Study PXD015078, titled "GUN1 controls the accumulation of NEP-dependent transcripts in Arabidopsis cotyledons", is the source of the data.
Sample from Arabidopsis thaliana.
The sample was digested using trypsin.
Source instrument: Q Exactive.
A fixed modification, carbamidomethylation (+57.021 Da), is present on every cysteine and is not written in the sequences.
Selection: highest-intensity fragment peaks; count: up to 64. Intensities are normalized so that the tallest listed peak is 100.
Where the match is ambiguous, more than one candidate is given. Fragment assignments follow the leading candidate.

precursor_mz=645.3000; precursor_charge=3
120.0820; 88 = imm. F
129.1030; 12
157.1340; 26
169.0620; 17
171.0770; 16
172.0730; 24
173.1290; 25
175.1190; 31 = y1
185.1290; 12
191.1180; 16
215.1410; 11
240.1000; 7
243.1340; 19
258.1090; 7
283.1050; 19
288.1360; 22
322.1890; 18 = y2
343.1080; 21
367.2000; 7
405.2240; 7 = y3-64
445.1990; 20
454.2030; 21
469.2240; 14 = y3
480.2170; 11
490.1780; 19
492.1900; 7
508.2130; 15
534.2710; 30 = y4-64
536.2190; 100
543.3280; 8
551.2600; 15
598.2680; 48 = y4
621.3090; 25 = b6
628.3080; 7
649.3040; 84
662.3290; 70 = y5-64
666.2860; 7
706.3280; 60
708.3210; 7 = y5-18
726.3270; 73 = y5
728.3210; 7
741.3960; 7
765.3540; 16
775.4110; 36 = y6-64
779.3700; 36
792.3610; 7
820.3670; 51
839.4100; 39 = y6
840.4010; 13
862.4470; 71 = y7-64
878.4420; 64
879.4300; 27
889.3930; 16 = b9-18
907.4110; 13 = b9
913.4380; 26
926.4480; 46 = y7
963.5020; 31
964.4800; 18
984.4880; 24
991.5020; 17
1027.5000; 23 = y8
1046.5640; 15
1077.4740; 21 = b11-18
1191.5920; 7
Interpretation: MAATFVGNS[+27.9949]TSIQEM[+15.9949]FR
Match confidence: 55%
Competing matches: MAAT[+27.9949]FVGNSTSIQEM[+15.9949]FR, probability 10%; [+27.9949]-MAATFVGNSTSIQEM[+15.9949]FR, probability 5%; other, probability 30%
Precursor neutral mass: 1932.878 Da